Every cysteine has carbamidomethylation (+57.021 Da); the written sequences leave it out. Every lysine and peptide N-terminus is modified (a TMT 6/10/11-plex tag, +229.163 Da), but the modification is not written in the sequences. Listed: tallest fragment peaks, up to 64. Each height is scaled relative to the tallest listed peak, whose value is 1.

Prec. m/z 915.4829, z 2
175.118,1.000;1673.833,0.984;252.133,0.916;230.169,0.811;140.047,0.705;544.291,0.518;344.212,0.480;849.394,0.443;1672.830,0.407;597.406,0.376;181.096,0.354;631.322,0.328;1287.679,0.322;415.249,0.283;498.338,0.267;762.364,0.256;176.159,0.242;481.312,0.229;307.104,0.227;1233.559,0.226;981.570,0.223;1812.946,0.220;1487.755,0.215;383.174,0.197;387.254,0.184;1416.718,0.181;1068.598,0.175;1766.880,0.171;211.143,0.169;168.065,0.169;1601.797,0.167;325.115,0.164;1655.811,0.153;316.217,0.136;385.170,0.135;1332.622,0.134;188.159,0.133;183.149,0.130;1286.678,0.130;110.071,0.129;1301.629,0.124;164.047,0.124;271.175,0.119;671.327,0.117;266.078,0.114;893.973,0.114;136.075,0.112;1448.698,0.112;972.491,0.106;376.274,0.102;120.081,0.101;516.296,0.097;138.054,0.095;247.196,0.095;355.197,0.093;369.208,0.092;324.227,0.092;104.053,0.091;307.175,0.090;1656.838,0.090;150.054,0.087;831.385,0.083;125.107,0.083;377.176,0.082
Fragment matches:
104.053: immonium M
175.118: y1+
230.169: whole tag
271.175: y2-NH3+
316.217: a1+
324.227: internal PLL
344.212: b1+
385.170: internal PTGE
387.254: a2+
415.249: b2+
481.312: y4-NH3+
498.338: y4+
516.296: a3+
544.291: b3+
597.406: y5+
631.322: b4+
762.364: b5+
831.385: b6-H2O+
849.394: b6+
981.570: y9+
1068.598: y10+
1233.559: b10+
1286.678: y12+
1332.622: b11+
Top hit: NAESMSPTGEVPLLR
Confidence in the match: firm, 99%
Mods: only the fixed ones
Chemical formula: C75[13C]4H133N20[15N]O26S
Explained intensity: 45%
Cleavages seen: 9 of 14
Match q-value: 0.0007
Species: Nematostella vectensis
Measured neutral mass: 1828.951 Da

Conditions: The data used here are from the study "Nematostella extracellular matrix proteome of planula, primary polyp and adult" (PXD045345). Biological source: Nematostella vectensis. Sample details: material: decellularized mesoglea (extracellular matrix). Enzyme: trypsin. MS/MS acquired on Q Exactive.